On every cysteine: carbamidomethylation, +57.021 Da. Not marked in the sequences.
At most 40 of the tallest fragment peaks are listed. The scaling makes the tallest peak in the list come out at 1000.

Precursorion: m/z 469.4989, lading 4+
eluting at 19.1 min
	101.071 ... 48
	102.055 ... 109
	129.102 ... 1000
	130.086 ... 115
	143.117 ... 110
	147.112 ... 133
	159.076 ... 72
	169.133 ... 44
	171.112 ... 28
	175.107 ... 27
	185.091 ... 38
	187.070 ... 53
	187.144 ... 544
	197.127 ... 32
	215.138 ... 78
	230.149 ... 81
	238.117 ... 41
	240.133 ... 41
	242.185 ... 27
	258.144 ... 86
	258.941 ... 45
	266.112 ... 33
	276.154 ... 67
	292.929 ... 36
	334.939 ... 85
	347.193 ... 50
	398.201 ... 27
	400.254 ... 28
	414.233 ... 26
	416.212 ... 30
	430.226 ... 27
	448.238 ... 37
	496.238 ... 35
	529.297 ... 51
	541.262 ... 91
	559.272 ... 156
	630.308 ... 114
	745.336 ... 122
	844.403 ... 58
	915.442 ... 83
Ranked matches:
* TLKGETTTKAVDAE[-18.0106]TAEK (50%)
* TLKGETTTKAVDAET[-18.0106]AEK (35%)
The doubt is over which residue is modified.
Protein match: Immunoglobulin G-binding protein G (spg, P06654); Protein's organism: Streptococcus sp.; Neutral mass: 1873.966 Da
Identified fragments (first sequence): [(147.112, "y1 +K"), (276.154, "y2 +E"), (347.193, "y3 +A"), (448.238, "y4 +T"), (559.272, "y5 +E[-18.0106]"), (630.308, "y6 +A"), (745.336, "y7 +D"), (844.403, "y8 +V"), (915.442, "y9 +A"), (215.138, "b2 +TL"), (400.254, "b4 +KG"), (529.297, "b5 +E"), (129.102, "y1-H2O"), (130.086, "y1-NH3"), (258.144, "y2-H2O"), (430.226, "y4-H2O"), (541.262, "y5-H2O"), (197.127, "b2-H2O"), (187.144, "a2"), (143.117, "int. AV-CO"), (159.076, "int. GE-CO"), (171.112, "int. AV"), (187.070, "int. GE"), (230.149, "int. TK"), (242.185, "int. LK"), (414.233, "int. KAVD"), (416.212, "int. KGET"), (102.055, "immonium E")]

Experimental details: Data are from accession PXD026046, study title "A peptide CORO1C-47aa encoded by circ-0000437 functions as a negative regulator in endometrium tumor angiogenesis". Organism of origin: Homo sapiens. Experimental condition: strain: HEC-1-B; material: cells; treatment: IgG control immunoprecipitation. The proteins underwent trypsin digestion. Note that the data were acquired on LTQ Orbitrap Elite with HCD fragmentation.